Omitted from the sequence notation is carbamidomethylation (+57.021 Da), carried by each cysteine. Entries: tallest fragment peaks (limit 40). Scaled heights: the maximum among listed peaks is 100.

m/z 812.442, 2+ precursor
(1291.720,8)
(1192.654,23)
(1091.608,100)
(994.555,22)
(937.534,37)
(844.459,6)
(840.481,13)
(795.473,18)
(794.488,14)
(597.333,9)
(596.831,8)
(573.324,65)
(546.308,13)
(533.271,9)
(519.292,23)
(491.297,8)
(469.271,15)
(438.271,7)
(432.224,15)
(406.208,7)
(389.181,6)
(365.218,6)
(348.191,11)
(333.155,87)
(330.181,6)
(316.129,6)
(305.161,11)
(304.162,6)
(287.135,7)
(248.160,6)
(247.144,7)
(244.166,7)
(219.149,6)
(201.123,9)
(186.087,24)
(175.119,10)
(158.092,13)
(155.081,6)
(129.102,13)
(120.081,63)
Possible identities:
* NAFVTPGPPGIPEVTK: 99%
Modifications: none
Chemical formula: C75H118N18O22
Matched intensity: 88%
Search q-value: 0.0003
From protein: Titin (TTN, Q8WZ42)
Position in protein: 27988-28003
Organism: Homo sapiens
Neutral mass: 1622.869 Da
Order not shown by the fragments: N1-A2, P9-I11, P12-V14, T15-K16
Assignments:
ion	m/z
imm(F)	120.08
y1-H2O	129.10
int(PG)	155.08
a2	158.09
b2	186.09
int(VT)	201.12
int(FV-CO)	219.15
int(FV)	247.14
y2	248.16
a3	305.16
b3-NH3	316.13
int(FVT-H2O)	330.18
b3	333.16
int(FVT)	348.19
int(PPGI)	365.22
int(PGPPG)	406.21
b4	432.22
y9++	469.27
int(PGPPGI)	519.29
b5	533.27
y11++	546.31
y5	573.32
y12++	596.83
y12++ iso1	597.33
y8	840.48
y9	937.53
y10	994.56
y11	1091.61
y12	1192.65
y13	1291.72

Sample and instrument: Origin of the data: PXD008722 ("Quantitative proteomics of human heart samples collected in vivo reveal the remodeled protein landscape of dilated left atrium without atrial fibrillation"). Taxonomy: Homo sapiens. Sample details: material: right atrium biopsy; clinical group: mitral valve regurgitation; fraction: 7. Cleaved with trypsin. Instrument used: Q Exactive. Fragmentation used: HCD.